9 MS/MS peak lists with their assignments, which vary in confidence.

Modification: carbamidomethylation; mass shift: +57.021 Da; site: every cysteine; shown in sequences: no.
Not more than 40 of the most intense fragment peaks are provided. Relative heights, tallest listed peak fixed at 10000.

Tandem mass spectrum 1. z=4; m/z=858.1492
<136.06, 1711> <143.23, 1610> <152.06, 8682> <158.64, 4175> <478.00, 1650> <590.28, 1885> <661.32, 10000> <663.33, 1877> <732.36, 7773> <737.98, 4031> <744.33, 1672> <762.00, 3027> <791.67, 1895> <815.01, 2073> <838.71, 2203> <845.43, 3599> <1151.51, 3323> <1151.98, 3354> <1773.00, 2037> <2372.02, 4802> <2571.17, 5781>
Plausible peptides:
* MEAERLAQM[Oxidation]QQLSHQDDDSAAAAALAAQTGER, probability 40%
* M[Oxidation]EAERLAQMQQLSHQDDDSAAAAALAAQTGER, probability 20%
The doubt is over which residue is modified.
Measured neutral mass: 3428.568 Da
Ions assigned (best match):
590.28,y5
661.32,y6
732.36,y7
845.43,y8
2372.02,b21
815.01,b22+++
838.71,b23+++

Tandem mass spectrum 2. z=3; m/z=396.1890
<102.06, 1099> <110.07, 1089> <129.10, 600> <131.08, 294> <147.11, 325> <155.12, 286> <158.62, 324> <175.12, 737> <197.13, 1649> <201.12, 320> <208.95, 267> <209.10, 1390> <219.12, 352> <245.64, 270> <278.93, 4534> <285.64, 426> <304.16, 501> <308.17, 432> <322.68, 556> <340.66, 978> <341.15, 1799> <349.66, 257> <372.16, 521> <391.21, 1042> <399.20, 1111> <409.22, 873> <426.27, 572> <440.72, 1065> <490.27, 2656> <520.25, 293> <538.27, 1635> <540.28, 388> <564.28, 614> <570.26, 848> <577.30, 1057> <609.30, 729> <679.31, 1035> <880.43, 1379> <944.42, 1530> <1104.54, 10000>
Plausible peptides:
* ELM[Oxidation]VQHEER, probability 99%
Share of listed intensity explained: 27%
Cleavages seen: 6 of 8
Organism: Escherichia coli
Measured neutral mass: 1185.545 Da
Ions assigned:
175.12,y1
304.16,y2
570.26,y4
285.64,y4++
349.66,y5++
399.20,y6++
944.42,y7
340.66,y5-H2O++
341.15,y5-NH3++
880.43,y7-CH4SO
520.25,y8-H2O++
372.16,b3-H2O
102.06,a1
110.07,H immonium

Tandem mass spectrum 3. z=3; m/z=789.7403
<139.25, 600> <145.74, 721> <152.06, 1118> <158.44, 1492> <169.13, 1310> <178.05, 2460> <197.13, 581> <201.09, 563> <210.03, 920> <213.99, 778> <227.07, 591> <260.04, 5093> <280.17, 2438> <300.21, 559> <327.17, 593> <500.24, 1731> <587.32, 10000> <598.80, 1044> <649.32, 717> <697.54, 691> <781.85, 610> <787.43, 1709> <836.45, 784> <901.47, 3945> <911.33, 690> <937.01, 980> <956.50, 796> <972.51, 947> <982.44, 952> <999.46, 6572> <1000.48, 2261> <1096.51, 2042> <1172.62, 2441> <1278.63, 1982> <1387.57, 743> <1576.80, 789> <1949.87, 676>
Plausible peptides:
* SQTVHFQGNPVTVANSIPQAGSK, probability 90%
Share of listed intensity explained: 54%
Cleavages seen: 7 of 22
Organism: Escherichia coli
Measured neutral mass: 2366.199 Da
Ions assigned:
587.32,y6
787.43,y8
901.47,y9
972.51,y10
1172.62,y12
999.46,b9
500.24,b9++
1096.51,b10
982.44,b9-NH3
1278.63,b12-H2O
169.13,PV-CO internal
197.13,PV internal

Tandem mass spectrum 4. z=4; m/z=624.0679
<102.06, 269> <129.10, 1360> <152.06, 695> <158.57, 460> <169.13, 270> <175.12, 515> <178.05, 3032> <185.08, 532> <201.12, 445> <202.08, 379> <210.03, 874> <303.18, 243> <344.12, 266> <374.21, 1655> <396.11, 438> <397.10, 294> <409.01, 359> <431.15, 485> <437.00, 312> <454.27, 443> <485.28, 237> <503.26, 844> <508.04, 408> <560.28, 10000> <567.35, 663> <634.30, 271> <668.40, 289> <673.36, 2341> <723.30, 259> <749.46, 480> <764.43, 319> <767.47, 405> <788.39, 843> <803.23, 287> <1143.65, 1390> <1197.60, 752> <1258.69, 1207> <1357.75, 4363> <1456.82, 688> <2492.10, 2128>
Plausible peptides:
* [Acetyl]-SEQHAQGADAVVDLNNELKTRR, probability 90%
Share of listed intensity explained: 22%
Cleavages seen: 7 of 21
Organism: Escherichia coli
Measured neutral mass: 2492.242 Da
Ions assigned:
175.12,y1
1143.65,y9
1258.69,y10
1357.75,y11
1456.82,y12
764.43,y13++
723.30,b6
102.06,a1

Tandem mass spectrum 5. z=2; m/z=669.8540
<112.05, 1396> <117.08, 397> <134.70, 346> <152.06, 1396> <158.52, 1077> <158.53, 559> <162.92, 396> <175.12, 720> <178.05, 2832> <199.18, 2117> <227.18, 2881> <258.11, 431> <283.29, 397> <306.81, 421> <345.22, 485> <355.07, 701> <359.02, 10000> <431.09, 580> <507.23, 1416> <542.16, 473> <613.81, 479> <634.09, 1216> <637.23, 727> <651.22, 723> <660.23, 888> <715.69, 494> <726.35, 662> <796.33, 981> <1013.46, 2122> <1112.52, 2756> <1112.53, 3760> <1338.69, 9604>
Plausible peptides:
* IIVATDHEDVAR, probability 90%
Share of listed intensity explained: 44%
Cleavages seen: 5 of 11
Organism: Escherichia coli
Measured neutral mass: 1337.693 Da
Ions assigned:
175.12,y1
345.22,y3
726.35,y6
1013.46,y9
507.23,y9++
1112.53,y10
227.18,b2
199.18,a2
1338.69,precursor

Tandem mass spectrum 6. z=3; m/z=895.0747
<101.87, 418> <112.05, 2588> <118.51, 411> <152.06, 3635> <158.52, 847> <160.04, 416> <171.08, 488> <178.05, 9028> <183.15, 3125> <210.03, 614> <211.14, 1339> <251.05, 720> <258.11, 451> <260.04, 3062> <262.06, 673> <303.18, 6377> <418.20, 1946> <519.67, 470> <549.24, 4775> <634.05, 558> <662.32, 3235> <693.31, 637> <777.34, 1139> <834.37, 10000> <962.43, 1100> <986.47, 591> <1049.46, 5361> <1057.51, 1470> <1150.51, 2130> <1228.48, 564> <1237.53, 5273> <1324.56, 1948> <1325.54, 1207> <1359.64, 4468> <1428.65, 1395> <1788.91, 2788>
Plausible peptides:
* LPPASSSTTSGASNTSSTSQGDIMDQR, probability 99%
Share of listed intensity explained: 65%
Cleavages seen: 14 of 26
Organism: Escherichia coli
Measured neutral mass: 2682.202 Da
Ions assigned:
303.18,y2
418.20,y3
549.24,y4
662.32,y5
777.34,y6
834.37,y7
962.43,y8
1049.46,y9
1150.51,y10
1237.53,y11
1324.56,y12
211.14,b2
986.47,b11
1057.51,b12
1359.64,b15
1428.65,b16-H2O
183.15,a2

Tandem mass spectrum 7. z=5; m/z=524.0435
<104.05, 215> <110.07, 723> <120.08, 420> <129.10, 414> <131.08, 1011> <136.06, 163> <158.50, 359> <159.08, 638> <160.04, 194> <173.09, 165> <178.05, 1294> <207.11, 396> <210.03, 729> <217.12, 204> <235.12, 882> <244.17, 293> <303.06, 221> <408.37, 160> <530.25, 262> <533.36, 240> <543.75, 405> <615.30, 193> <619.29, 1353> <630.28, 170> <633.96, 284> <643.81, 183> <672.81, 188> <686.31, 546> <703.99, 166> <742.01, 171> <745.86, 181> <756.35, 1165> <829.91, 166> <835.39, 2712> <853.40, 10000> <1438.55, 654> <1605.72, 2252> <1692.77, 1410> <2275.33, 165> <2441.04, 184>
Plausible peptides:
* ASSFNTERVDHIYQDPHTCNPK, probability 90%
Share of listed intensity explained: 64%
Cleavages seen: 8 of 21
Organism: Escherichia coli
Measured neutral mass: 2615.181 Da
Ions assigned:
244.17,y2
619.29,y5
756.35,y6
853.40,y7
630.28,y10++
703.99,y17+++
742.01,y18+++
159.08,b2
129.10,y1-H2O
835.39,y7-H2O
131.08,a2
235.12,PH internal
110.07,H immonium
120.08,F immonium

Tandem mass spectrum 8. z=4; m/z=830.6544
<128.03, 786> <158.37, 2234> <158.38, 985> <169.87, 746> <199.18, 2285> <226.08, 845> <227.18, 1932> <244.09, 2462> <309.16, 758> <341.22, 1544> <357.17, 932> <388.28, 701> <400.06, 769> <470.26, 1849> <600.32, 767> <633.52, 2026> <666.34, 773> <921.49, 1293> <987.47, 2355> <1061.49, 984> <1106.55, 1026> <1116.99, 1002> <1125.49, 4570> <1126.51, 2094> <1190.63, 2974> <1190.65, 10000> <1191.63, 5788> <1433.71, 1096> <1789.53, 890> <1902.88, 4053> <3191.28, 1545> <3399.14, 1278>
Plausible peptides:
* IGVTKQDNTIEM[Oxidation]ASLESCIREDLNENAPR, probability 60%
Measured neutral mass: 3318.588 Da
Ions assigned:
1902.88,y16
987.47,y17++
600.32,b11++
1116.99,y19-NH3++
470.26,b9-H2O++

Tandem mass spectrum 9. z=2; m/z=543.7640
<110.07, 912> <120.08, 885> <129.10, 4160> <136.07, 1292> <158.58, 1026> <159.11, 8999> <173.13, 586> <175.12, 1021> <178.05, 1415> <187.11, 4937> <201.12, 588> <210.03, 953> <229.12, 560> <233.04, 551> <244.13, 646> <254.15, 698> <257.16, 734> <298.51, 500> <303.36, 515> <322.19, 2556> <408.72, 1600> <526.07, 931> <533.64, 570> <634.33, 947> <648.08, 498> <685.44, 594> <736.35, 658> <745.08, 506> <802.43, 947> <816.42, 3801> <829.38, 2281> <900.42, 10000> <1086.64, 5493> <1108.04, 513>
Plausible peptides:
* SVAGTSFDFR, probability 90%
Share of listed intensity explained: 49%
Cleavages seen: 4 of 9
Organism: Escherichia coli
Measured neutral mass: 1085.513 Da
Ions assigned:
175.12,y1
322.19,y2
829.38,y7
900.42,y8
187.11,b2
159.11,a2
120.08,F immonium

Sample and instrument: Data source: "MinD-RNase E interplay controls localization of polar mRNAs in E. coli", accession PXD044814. The sample originates from Escherichia coli. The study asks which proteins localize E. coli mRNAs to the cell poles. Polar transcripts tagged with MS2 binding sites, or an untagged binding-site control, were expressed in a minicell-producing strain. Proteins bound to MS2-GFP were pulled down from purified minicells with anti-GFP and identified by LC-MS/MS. Minicells purified and lysed; anti-GFP pull-down of MS2-GFP-bound mRNA-protein complexes; on-bead trypsin digestion, C18 stage tips; nano-UPLC (Easy-nLC1000) 240-min gradient on Q Exactive Plus, HCD; MaxQuant/Perseus analysis. Protein cleavage by trypsin. Analysis was carried out on Q Exactive Plus. Multiply charged fragments may be listed at their singly charged m/z, since the data were charge-deconvoluted.